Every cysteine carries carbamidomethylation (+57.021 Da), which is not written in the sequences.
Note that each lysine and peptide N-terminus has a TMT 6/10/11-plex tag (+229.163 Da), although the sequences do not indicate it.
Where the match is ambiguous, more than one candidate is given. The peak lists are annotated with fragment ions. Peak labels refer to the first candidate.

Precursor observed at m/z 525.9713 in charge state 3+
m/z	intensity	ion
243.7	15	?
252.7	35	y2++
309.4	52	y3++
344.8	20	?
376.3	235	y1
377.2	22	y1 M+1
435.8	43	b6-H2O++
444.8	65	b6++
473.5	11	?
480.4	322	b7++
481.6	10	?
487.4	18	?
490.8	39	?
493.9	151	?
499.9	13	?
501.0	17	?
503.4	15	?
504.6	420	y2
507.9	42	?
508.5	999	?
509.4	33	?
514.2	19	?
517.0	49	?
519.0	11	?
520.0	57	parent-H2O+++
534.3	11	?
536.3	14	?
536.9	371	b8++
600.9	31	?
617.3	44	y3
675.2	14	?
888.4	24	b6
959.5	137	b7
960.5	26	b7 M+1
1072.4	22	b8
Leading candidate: ELEESAAIQK
Estimated probability: 99%
Modified residues: only the fixed ones; Formula: C63[13C]8H120N14[15N]2O23; Matched intensity: 55%; Cleavages seen: 4 of 9; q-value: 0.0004; Protein's organism: Mus musculus

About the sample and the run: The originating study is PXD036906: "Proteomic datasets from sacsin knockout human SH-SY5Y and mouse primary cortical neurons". Sampled organism(s): Mus musculus. The digestion used trypsin. Ions fragmented via CID. The fragment scans are low resolution (about ±0.5 m/z).